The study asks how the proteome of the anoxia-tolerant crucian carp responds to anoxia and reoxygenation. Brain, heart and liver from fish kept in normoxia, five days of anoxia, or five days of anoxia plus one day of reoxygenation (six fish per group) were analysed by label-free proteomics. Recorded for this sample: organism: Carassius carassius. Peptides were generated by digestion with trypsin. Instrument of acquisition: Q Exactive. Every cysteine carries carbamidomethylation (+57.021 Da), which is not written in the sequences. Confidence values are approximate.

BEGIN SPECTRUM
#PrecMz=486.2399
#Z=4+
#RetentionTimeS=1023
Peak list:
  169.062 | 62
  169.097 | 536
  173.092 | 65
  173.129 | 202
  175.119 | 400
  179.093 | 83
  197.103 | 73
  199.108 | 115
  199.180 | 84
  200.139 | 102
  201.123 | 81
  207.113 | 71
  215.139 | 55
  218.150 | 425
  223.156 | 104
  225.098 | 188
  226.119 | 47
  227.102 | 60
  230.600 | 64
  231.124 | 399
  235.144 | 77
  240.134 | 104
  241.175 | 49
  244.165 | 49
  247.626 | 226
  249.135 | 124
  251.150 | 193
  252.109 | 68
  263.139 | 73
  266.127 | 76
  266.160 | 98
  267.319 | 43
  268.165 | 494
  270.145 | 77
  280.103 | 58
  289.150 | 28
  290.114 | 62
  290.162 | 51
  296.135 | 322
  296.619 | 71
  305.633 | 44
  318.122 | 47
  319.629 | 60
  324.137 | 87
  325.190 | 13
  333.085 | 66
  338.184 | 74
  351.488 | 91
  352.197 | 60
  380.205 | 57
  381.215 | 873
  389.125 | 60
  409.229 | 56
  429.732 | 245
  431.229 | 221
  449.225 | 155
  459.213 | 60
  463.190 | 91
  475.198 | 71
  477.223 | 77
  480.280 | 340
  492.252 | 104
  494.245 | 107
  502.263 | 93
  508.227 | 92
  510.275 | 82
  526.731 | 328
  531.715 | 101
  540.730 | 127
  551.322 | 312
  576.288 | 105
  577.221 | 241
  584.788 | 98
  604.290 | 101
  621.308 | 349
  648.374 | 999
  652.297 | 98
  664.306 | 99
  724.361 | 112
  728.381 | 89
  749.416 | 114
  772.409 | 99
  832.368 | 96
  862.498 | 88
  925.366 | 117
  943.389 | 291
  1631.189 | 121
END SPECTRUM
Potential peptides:
1. KHNNCMASHLTPAVYAK (confidence 0.99)
Precursor mass error: -2.3 ppm
Matched intensity: 47%
Backbone bonds with an ion: 11 of 16
Observed mass: 1940.930 Da
Order taken from the database: K1-H2, C5-S8, A16-K17
Explained peaks:
- 200.14: y2-H2O
- 201.12: y2-NH3
- 218.15: y2
- 247.63: b4 2+
- 249.14: b2-NH3
- 266.16: b2
- 268.17: PAV internal
- 270.15: TPA internal
- 296.14: ASH internal
- 338.18: SHL internal
- 352.20: HLT internal
- 380.21: b3
- 381.22: y3
- 389.13: NNC internal
- 431.23: PAVY internal
- 463.19: b8-H2O 2+
- 477.22: b4-NH3
- 480.28: y4
- 494.25: b4
- 502.26: PAVYA internal
- 531.72: b9-H2O 2+
- 540.73: b9 2+
- 551.32: y5
- 648.37: y6
- 749.42: y7
- 862.50: y8
- 925.37: b8-H2O
- 943.39: b8